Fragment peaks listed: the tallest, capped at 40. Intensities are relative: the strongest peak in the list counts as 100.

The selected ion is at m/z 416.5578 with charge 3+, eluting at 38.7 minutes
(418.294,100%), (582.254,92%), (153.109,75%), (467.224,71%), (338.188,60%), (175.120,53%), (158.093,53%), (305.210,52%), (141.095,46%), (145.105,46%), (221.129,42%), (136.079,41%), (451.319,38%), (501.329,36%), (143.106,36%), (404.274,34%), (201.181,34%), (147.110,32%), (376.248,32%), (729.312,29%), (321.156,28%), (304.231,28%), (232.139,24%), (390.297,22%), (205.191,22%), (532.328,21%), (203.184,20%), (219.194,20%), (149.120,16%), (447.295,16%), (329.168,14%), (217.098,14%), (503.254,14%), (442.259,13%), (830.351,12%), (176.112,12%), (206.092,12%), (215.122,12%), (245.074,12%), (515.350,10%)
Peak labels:
  136.08 imm Y
  158.09 y1-NH3
  175.12 y1
  245.07 DE internal
  305.21 cleaved tag
  321.16 y2-NH3
  338.19 y2
  390.30 a1
  418.29 b1
  467.22 y3
  501.33 b2-H2O
  582.25 y4
  729.31 y5
  830.35 y6
Leading candidate: [iTRAQ8plex]-LTFDEYR [0.99]
Formula: C50[13C]7H86N13[15N]O17; Error: +1.2 ppm; Intensity explained: 49%; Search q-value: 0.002; Protein match: Annexin A3 (ANXA3, P12429); Precursor neutral mass: 1246.652 Da; Order not shown by the fragments: none

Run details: Sample source (organism): Homo sapiens. Experimental condition: strain: Calu-3; material: cells. Protein cleavage by trypsin. The mass spectrometer was TripleTOF 5600.